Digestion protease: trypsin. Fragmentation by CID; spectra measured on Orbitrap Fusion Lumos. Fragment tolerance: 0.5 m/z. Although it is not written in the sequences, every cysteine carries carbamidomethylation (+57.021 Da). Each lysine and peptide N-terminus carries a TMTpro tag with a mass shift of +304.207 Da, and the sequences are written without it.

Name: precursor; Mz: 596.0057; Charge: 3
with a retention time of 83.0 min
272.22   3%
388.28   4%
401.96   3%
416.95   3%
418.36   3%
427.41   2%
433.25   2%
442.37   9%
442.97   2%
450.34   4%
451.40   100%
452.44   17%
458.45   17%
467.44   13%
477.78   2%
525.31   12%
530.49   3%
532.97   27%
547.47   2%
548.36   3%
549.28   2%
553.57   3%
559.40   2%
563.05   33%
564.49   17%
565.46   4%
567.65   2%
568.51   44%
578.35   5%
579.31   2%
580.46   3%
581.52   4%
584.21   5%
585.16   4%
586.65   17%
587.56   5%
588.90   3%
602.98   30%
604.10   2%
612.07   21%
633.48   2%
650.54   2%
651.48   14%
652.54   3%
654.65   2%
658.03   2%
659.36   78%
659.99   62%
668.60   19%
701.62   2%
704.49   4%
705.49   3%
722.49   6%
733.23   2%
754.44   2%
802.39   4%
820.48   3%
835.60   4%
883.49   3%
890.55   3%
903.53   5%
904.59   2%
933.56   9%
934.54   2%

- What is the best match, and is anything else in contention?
  DQNASIMASLK (prob. 99%)

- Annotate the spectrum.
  {"y1": 451.40, "y2": 564.49, "y3": 651.48, "y4": 722.49, "y5(2+)": 427.41, "y8(2+)": 563.05, "b2": 548.36, "b5": 820.48, "b6": 933.56, "b6(2+)": 467.44, "b7(2+)": 532.97, "b8(2+)": 568.51, "b9(2+)": 612.07, "b10(2+)": 668.60, "y3-H2O": 633.48, "y4-H2O": 704.49, "y5-H2O": 835.60, "b6-H2O(2+)": 458.45, "b9-H2O(2+)": 602.98, "b10-H2O(2+)": 659.36, "y1+i": 452.44, "y2+i": 565.46, "y3+i": 652.54, "b6+i": 934.54}

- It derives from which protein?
  Microtubule-associated protein 6 (Map6, Q63560), residues 791 to 801.